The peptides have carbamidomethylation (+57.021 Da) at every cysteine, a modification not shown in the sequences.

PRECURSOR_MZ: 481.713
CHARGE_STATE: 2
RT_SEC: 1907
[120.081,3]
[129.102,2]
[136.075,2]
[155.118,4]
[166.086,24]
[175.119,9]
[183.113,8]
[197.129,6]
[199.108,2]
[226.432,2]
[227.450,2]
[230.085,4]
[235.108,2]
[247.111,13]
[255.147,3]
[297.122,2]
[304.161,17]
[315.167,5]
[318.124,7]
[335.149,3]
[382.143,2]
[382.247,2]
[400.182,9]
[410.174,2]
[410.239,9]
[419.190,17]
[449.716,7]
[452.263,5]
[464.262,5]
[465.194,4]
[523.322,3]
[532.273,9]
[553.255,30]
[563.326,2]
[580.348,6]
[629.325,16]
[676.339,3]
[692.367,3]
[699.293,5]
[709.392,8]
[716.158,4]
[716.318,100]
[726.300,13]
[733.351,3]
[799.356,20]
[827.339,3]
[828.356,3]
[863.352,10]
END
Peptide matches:
1. VM[Oxidation]YAFCR (99%)
Mods: oxidation on M2; Formula: C42H63N11O11S2; Bonds covered: 5 of 6; From protein: Drebrin-like protein (Dbnl, Q9JHL4); Species: Rattus norvegicus; Stretches of unproven order: A4-F5
Fragment matches: immonium F 120.081, immonium Y 136.075, y1+ 175.119, b2-CH4SO+ 183.113, int YA 235.108, b2+ 247.111, y2-NH3+ 318.124, y2+ 335.149, int M[Oxidation]YA 382.143, b3+ 410.174, precursor-CH4SO++ 449.716, y3-NH3+ 465.194, y4+ 553.255, y5-NH3+ 699.293, y5+ 716.318, y6-CH4SO+ 799.356, y6+ 863.352

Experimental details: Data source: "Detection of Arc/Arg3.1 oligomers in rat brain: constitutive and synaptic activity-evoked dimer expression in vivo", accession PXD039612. The sample analysed here came from Rattus norvegicus. Protease: trypsin. Setup: Orbitrap Exploris 480, HCD.